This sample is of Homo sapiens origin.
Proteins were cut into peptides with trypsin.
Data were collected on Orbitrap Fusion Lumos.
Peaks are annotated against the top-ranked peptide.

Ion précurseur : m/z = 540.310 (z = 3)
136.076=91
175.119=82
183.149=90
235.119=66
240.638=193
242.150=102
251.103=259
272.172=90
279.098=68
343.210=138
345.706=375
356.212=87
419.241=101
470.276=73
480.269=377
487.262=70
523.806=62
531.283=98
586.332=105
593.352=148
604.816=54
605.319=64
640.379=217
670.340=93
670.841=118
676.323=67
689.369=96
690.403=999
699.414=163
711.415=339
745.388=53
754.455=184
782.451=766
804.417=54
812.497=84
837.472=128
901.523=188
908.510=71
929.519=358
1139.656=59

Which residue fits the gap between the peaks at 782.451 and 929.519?
The distance between the peaks is 147.068, which fits the residue mass of phenylalanine (F), 147.068.

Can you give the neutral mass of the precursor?
1617.908 Da, i.e. (m/z − 1.00728) × 3.

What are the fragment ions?
y1 +R 175.119 | y2 +P 272.172 | y3 +A 343.210 | y4 +H 480.269 | y4^2 240.638 | y5 +L 593.352 | y6 +P 690.403 | y6^2 345.706 | y7 +F 837.472 | y7^2 419.241 | y8 +A 908.510 | b4 470.276 | b6 +LG 640.379 | b7 +A 711.415 | b7^2 356.212 | b8 +A 782.451 | b9 +F 929.519 | b11 +PL 1139.656 | a8 754.455 | a9 901.523

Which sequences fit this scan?
RALELGAAFPLHAPR (prob. 0.99)
Likely interfering peptide: LQMEAPHIIVGTPGR/3 at m/z 540.29, with b2 242.150 | y5 487.262 | y6 586.332 | y7 699.414 | y8 812.497